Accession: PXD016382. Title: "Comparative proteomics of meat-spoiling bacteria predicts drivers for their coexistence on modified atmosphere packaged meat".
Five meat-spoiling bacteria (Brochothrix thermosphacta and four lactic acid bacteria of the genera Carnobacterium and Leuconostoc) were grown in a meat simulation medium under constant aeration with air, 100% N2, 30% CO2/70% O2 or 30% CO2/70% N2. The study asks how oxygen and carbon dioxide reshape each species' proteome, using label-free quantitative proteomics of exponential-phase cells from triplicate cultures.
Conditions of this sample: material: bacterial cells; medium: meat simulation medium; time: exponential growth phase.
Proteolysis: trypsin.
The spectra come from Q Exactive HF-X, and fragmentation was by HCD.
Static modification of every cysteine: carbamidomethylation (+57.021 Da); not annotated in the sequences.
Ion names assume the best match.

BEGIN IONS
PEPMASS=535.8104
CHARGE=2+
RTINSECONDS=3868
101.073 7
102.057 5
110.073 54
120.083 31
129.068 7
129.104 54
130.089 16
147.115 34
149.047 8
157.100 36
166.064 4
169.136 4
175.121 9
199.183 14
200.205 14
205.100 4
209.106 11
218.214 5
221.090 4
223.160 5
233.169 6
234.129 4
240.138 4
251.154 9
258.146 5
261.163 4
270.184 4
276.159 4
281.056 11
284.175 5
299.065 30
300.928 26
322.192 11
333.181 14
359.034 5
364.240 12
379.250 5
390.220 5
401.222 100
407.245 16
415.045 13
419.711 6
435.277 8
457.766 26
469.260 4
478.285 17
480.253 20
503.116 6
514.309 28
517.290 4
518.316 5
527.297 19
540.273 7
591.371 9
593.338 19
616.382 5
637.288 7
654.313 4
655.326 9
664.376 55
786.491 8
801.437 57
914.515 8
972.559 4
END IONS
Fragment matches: 102.057: imm(E), 110.073: imm(H), 120.083: imm(F), 129.104: a1, 130.089: y1-NH3, 147.115: y1, 157.100: b1, 205.100: internal FG, 209.106: internal HA, 223.160: internal LH-CO, 233.169: internal IF-CO, 251.154: internal LH, 258.146: y2-H2O, 261.163: internal IF, 270.184: b2, 276.159: y2, 322.192: internal LHA, 333.181: y3, 379.250: a3, 401.222: y7 2+, 407.245: b3, 435.277: internal LHAI, 457.766: y8 2+, 469.260: internal HAIF, 478.285: b4, 480.253: y4, 527.297: parent-NH3 2+, 591.371: b5, 593.338: y5, 664.376: y6, 801.437: y7, 914.515: y8
Candidates, best first:
1) [Carbamyl]-LLHAIFGEK: 0.90
Mods: carbamylation on the N-terminus
Chemical formula: C50H79N13O13
Theoretical neutral mass: 1069.5920 Da
Bonds covered: 8 of 8
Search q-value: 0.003
Residues the ladder does not order: none